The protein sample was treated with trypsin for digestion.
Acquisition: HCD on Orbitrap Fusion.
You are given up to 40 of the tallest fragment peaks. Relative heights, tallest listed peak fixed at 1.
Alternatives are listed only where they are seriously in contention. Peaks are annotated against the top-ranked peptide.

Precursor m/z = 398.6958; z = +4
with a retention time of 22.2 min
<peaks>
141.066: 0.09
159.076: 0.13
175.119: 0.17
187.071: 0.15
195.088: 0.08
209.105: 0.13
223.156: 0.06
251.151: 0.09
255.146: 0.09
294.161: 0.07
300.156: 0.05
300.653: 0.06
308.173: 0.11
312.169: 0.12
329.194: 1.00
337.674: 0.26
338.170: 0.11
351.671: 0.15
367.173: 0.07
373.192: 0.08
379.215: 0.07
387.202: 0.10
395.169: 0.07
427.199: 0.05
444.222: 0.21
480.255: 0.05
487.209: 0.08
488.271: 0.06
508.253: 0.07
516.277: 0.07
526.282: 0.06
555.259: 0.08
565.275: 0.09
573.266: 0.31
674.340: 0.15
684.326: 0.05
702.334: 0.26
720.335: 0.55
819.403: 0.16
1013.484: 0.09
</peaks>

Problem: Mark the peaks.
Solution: 175.119: y1+; 329.194: y3+; 444.222: y4+; 573.266: y5+; 720.335: y6+; 819.403: y7+; 1013.484: y9+; 255.146: y2-NH3+; 312.169: y3-NH3+; 427.199: y4-NH3+; 555.259: y5-H2O+; 159.076: int(GE-CO); 187.071: int(GE); 195.088: int(GH); 209.105: int(AH); 223.156: int(HL-CO); 251.151: int(HL); 308.173: int(HLG); 395.169: int(GEAH)

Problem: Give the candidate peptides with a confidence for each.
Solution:
  AGEAHLGHVFEDGPR [secure]

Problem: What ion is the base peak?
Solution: Assignment for m/z 329.194: y3+, i.e. the last 3 residues (GPR), charge 1+.

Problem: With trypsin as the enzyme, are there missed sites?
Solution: None.

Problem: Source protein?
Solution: Multifunctional fusion protein (msrB, D5RDT2), residues 445 to 459.